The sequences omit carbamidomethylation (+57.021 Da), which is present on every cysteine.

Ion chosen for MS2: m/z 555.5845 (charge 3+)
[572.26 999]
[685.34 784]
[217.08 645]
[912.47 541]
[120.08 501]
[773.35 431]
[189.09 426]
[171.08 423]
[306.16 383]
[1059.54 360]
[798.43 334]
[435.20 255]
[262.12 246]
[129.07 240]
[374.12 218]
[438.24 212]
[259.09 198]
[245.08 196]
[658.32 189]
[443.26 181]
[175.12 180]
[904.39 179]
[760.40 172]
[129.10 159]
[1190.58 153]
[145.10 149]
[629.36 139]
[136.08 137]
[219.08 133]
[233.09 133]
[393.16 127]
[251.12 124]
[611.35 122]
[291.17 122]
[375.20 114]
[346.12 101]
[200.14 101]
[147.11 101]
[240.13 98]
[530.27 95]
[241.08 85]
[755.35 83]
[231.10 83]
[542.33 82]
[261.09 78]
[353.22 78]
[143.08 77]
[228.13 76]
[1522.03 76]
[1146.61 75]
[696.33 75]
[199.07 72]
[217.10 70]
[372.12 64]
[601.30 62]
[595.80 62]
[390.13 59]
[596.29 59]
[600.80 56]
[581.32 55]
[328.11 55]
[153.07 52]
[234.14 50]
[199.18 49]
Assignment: TDEEMFNLIHEMR
Conf.: secure, 99%
Lower-ranked matches: none close
Chemical formula: C70H109N19O24S2 | Theoretical neutral mass: 1663.7334 Da | Precursor error: -1.1 ppm | Intensity explained: 68% | Bond coverage: 11 of 12 | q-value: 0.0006 | Protein match: fructose-bisphosphate aldolase (HMP0721_2278, E6MJU3) | Position in protein: 42-54 | Species: Pseudoramibacter alactolyticus | Observed mass: 1663.732 Da
Annotation:
[572.26 999] y4+
[685.34 784] y5+
[217.08 645] b2+
[912.47 541] y7+
[120.08 501] imm. F
[773.35 431] y12-H2O++
[189.09 426] a2+
[171.08 423] none
[306.16 383] y2+
[1059.54 360] y8+
[798.43 334] y6+
[435.20 255] y3+
[262.12 246] int(FN)
[129.07 240] none
[374.12 218] int(DEE)
[438.24 212] none
[259.09 198] int(EE)
[245.08 196] int(DE)
[658.32 189] none
[443.26 181] none
[175.12 180] y1+
[904.39 179] none
[760.40 172] none
[129.10 159] none
[1190.58 153] y9+
[145.10 149] none
[629.36 139] none
[136.08 137] none
[219.08 133] none
[233.09 133] int(EM-CO)
[393.16 127] int(MFN)
[251.12 124] none
[611.35 122] none
[291.17 122] none
[375.20 114] int(FNL)
[346.12 101] b3+
[200.14 101] int(NL-CO)
[147.11 101] none
[240.13 98] none
[530.27 95] y8++
[241.08 85] int(EE-H2O)
[755.35 83] none
[231.10 83] int(EE-CO)
[542.33 82] none
[261.09 78] int(EM)
[353.22 78] none
[143.08 77] none
[228.13 76] int(NL)
[1522.03 76] none
[1146.61 75] none
[696.33 75] none
[199.07 72] b2-H2O+
[217.10 70] none
[372.12 64] int(EEM-H2O)
[601.30 62] none
[595.80 62] y9++
[390.13 59] int(EEM)
[596.29 59] none
[600.80 56] none
[581.32 55] none
[328.11 55] b3-H2O+
[153.07 52] none
[234.14 50] none
[199.18 49] none

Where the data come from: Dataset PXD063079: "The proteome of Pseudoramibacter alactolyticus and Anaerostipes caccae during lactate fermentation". Organisms in this study: Anaerostipes caccae and Pseudoramibacter alactolyticus. Recorded for this sample: material: cells; time: mid-exponential phase. Proteolysis was carried out with trypsin. Mass spectrometer: Q Exactive. Fragmentation method: HCD.